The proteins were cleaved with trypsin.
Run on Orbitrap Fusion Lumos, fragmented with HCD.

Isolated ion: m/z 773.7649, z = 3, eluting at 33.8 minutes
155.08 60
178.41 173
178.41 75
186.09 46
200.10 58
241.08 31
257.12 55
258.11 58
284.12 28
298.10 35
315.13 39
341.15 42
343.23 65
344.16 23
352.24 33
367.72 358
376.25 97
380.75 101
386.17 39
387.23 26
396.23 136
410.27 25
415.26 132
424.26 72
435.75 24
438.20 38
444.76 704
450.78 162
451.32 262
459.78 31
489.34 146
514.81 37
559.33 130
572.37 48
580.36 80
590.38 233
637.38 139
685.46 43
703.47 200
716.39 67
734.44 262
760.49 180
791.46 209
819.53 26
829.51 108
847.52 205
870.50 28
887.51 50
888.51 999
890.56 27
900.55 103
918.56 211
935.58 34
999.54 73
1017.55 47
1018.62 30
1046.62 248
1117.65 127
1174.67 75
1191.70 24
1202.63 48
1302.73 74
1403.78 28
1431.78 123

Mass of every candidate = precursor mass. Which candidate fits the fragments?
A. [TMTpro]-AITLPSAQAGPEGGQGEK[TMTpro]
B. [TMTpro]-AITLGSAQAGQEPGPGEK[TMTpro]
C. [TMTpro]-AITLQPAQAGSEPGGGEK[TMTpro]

Option B, [TMTpro]-AITLGSAQAGQEPGPGEK[TMTpro]. Matched b and y ion counts: 7 for A, 23 for B and 7 for C.

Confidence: confident, 99%
Fragment matches: y1+ 451.32 | y2+ 580.36 | y3+ 637.38 | y4+ 734.44 | y4++ 367.72 | y5+ 791.46 | y5++ 396.23 | y6+ 888.51 | y6++ 444.76 | y7+ 1017.55 | y9+ 1202.63 | b1+ 376.25 | b2+ 489.34 | b3+ 590.38 | b4+ 703.47 | b5+ 760.49 | b6+ 847.52 | b7+ 918.56 | b8+ 1046.62 | b9+ 1117.65 | b10+ 1174.67 | b11+ 1302.73 | b12+ 1431.78 | y5-H2O++ 387.23 | y6-H2O+ 870.50 | y6-H2O++ 435.75 | y7-H2O+ 999.54 | b3-H2O+ 572.37 | b4-H2O+ 685.46 | b6-H2O+ 829.51 | b7-H2O+ 900.55 | a6+ 819.53 | a7+ 890.56 | a8+ 1018.62 | a12+ 1403.78 | int. PG 155.08 | int. GQ 186.09 | int. AQ 200.10 | int. QAG 257.12 | int. QE 258.11 | int. EPG 284.12 | int. GQE 315.13 | int. GPGE 341.15 | int. GSAQ 344.16 | int. AGQE 386.17 | int. PGPGE 438.20